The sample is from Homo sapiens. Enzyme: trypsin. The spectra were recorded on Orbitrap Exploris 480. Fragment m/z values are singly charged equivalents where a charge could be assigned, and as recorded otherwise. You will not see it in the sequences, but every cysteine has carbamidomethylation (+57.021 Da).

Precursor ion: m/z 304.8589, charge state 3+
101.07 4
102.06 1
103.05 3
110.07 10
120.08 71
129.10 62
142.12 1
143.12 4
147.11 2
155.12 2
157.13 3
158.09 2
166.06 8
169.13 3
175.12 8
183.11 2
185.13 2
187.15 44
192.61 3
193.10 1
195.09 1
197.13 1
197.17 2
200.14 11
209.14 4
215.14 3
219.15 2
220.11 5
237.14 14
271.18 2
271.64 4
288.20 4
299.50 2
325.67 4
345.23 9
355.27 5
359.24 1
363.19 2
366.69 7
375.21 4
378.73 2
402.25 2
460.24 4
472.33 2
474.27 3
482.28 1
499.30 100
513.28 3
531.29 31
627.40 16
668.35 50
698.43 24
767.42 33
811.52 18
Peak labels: y1 +R at 175.12 | y2 +I at 288.20 | y3 +N at 402.25 | y4 +P at 499.30 | y5 +K at 627.40 | y6 +A at 698.43 | y7 +L at 811.52 | b2 +TL at 215.14 | y1-NH3 at 158.09 | y2-NH3 at 271.18 | y4-NH3 at 482.28 | b2-H2O at 197.13 | a2 at 187.15
Rank 1: TLAKPNIR
Probability: 99%
Theoretical neutral mass: 911.5553 Da; Error: -0.4 ppm; Intensity explained: 37%; From protein: Trifunctional enzyme subunit beta, mitochondrial (HADHB, P55084)